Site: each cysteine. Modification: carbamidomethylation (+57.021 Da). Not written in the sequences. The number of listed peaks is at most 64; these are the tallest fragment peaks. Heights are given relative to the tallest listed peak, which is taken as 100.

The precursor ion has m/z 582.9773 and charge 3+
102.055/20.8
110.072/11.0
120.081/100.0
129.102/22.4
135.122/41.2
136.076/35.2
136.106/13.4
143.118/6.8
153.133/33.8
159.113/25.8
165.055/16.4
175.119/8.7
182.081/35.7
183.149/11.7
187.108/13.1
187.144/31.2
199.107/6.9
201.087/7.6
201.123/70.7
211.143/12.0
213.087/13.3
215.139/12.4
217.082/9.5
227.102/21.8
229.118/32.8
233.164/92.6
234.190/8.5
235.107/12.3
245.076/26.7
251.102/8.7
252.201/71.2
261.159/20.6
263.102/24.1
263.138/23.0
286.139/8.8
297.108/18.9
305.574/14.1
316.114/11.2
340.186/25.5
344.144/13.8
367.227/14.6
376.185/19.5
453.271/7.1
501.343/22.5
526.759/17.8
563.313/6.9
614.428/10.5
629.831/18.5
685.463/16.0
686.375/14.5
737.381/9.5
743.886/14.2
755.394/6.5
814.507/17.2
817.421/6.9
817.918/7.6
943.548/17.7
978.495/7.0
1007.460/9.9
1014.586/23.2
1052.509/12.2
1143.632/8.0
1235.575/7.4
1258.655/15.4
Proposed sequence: IFDIDEAEEAIK(+6.02)DVK(+6.02) - 99%
Mods: a heavy SILAC label on K12 and a heavy SILAC label on K15
Share of listed intensity explained: 65%
Cleavages seen: 14 of 14
Species: Mus musculus
Observed mass: 1745.910 Da
Fragment ions:
102.055/20.8 <immonium E>
110.072/11.0 <?>
120.081/100.0 <immonium F>
129.102/22.4 <?>
135.122/41.2 <y1-H2O>
136.076/35.2 <?>
136.106/13.4 <y1-NH3>
143.118/6.8 <?>
153.133/33.8 <y1>
159.113/25.8 <?>
165.055/16.4 <?>
175.119/8.7 <?>
182.081/35.7 <?>
183.149/11.7 <?>
187.108/13.1 <?>
187.144/31.2 <?>
199.107/6.9 <?>
201.087/7.6 <internal-EA>
201.123/70.7 <internal-DI-CO>
211.143/12.0 <?>
213.087/13.3 <?>
215.139/12.4 <?>
217.082/9.5 <internal-DE-CO>
227.102/21.8 <?>
229.118/32.8 <internal-DI>
233.164/92.6 <a2>
234.190/8.5 <y2-H2O>
235.107/12.3 <internal-FD-CO>
245.076/26.7 <internal-DE>
251.102/8.7 <?>
252.201/71.2 <y2>
261.159/20.6 <b2>
263.102/24.1 <internal-FD>
263.138/23.0 <?>
286.139/8.8 <?>
297.108/18.9 <?>
305.574/14.1 <?>
316.114/11.2 <internal-DEA>
340.186/25.5 <?>
344.144/13.8 <internal-DID>
367.227/14.6 <y3>
376.185/19.5 <b3>
453.271/7.1 <?>
501.343/22.5 <y4>
526.759/17.8 <?>
563.313/6.9 <y10-H2O^2+>
614.428/10.5 <y5>
629.831/18.5 <y11^2+>
685.463/16.0 <y6>
686.375/14.5 <y12^2+>
737.381/9.5 <?>
743.886/14.2 <y13^2+>
755.394/6.5 <?>
814.507/17.2 <y7>
817.421/6.9 <y14^2+>
817.918/7.6 <y14^2+ 13C>
943.548/17.7 <y8>
978.495/7.0 <?>
1007.460/9.9 <?>
1014.586/23.2 <y9>
1052.509/12.2 <?>
1143.632/8.0 <y10>
1235.575/7.4 <?>
1258.655/15.4 <y11>

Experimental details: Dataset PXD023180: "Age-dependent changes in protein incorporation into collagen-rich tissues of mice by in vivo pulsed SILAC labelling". Biological source: Mus musculus. Recorded for this sample: treatment: pulsed SILAC heavy lysine diet. Protease for the digest: trypsin. Fragmentation | HCD.